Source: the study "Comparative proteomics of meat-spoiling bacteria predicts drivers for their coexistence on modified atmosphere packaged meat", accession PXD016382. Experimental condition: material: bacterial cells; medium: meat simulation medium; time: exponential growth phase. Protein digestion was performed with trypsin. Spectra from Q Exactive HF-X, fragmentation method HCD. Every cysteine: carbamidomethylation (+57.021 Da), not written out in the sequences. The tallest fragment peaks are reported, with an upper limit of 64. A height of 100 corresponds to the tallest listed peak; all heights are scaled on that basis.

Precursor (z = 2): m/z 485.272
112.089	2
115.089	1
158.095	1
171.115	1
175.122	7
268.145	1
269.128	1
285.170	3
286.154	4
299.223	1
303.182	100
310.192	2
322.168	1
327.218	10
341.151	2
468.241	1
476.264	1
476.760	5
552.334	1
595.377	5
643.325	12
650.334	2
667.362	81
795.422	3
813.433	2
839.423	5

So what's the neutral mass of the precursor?
Neutral mass: 968.529 Da; formula: (m/z − 1.00728) × 2.

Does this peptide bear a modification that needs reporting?
No, none to report.

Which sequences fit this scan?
{"IGRPQDQR": 0.99}

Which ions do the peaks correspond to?
175.122 -> y1, 303.182 -> y2, 643.325 -> y5, 322.168 -> y5(2+), 171.115 -> b2, 327.218 -> b3, 552.334 -> b5, 667.362 -> b6, 795.422 -> b7, 158.095 -> y1-17, 285.170 -> y2-18, 286.154 -> y2-17, 839.423 -> y7-17, 310.192 -> b3-17, 650.334 -> b6-17, 299.223 -> a3, 476.264 -> precursor-18(2+), 476.760 -> precursor-17(2+), 341.151 -> internal-PQD, 112.089 -> R-17 immonium

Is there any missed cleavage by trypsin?
None present.

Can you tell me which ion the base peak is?
Identity of m/z 303.182: y2 - the last 2 residues (QR), charge 1+.